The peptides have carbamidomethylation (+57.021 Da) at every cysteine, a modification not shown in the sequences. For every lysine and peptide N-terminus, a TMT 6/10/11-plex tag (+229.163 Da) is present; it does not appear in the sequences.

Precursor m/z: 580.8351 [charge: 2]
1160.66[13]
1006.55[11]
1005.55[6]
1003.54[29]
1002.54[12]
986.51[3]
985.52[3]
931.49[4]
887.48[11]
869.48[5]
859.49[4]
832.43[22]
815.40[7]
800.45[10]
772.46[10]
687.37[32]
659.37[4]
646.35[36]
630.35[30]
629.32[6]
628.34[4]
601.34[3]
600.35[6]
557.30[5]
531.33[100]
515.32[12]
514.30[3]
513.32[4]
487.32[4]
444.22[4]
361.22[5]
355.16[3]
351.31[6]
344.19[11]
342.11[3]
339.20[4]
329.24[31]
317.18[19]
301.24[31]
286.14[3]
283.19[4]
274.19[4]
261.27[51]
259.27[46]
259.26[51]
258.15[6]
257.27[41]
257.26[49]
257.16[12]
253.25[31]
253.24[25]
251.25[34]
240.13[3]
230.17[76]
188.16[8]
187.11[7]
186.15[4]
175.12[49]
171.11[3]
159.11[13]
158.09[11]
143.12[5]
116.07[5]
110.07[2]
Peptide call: VWN[+0.9840]GLSVR (99%)
Elemental formula: C50[13C]4H86N13[15N]O14 | Monoisotopic mass: 1159.6552 Da | Precursor error: +0.3 ppm | Share of listed intensity explained: 56% | Bond coverage: 7 of 7 | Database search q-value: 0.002 | Protein's organism: Mytilus galloprovincialis | Precursor neutral mass: 1159.656 Da | Order taken from the database: none
Ion assignments: int. GL-CO at 143.12, y1-NH3 at 158.09, int. SV-CO at 159.11, int. GL at 171.11, y1 at 175.12, int. SV at 187.11, whole tag at 230.17, int. GLS-H2O at 240.13, y2-NH3 at 257.16, int. GLS at 258.15, y2 at 274.19, int. N[+0.9840]GL at 286.14, a1 at 301.24, b1 at 329.24, y3-NH3 at 344.19, y3 at 361.22, a2 at 487.32, y5-H2O at 513.32, y5-NH3 at 514.30, b2 at 515.32, y5 at 531.33, y6-H2O at 628.34, y6-NH3 at 629.32, b3 at 630.35, y6 at 646.35, a4 at 659.37, b4 at 687.37, a5 at 772.46, b5 at 800.45, y7-NH3 at 815.40, y7 at 832.43, a6 at 859.49, b6-H2O at 869.48, b6 at 887.48, parent at 1160.66

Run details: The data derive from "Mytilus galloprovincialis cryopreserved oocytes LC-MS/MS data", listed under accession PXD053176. Organism: Mytilus galloprovincialis. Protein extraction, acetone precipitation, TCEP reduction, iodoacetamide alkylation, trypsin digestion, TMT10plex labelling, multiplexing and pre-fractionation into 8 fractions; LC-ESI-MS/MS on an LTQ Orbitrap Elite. Recorded for this sample: material: oocytes; multiplexed conditions: seawater control, DMSO 1.5 M, ethylene glycol 1.5 M, each cryoprotectant with flash freezing or monitored slow freezing; fraction: 6. Enzyme: trypsin. Instrument used: LTQ Orbitrap Elite.